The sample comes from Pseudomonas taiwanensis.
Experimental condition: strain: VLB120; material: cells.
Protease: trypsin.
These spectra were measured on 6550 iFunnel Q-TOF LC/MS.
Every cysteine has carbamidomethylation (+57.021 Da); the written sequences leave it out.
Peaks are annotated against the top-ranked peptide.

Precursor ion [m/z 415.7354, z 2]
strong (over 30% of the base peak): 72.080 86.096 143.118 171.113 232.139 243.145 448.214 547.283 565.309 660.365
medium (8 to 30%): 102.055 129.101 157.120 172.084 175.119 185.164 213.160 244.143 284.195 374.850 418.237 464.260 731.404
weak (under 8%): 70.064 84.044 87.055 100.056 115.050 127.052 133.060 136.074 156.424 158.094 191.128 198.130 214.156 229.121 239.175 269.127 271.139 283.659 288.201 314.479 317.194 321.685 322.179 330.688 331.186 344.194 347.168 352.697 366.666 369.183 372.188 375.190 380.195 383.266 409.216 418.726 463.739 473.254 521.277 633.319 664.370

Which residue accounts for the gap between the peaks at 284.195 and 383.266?
The observed gap, 99.071, agrees with the residue mass of valine (V), 99.068.

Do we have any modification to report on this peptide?
No modification to report.

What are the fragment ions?
72.08	imm V
86.10	imm L/I
143.12	a2
158.09	y1-NH3
171.11	b2
175.12	y1
185.16	int. LV-CO
213.16	int. LV
232.14	y2
284.20	b3
321.69	y6-H2O++
322.18	y6-NH3++
330.69	y6++
347.17	y3
383.27	b4
448.21	y4
547.28	y5
660.37	y6
731.40	y7

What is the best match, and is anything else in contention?
1. VALVTDGR (99%)

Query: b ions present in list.
b2, b3 and b4.

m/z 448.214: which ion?
The signal at m/z 448.214 corresponds to y4, namely the last 4 residues (TDGR), charge 1+.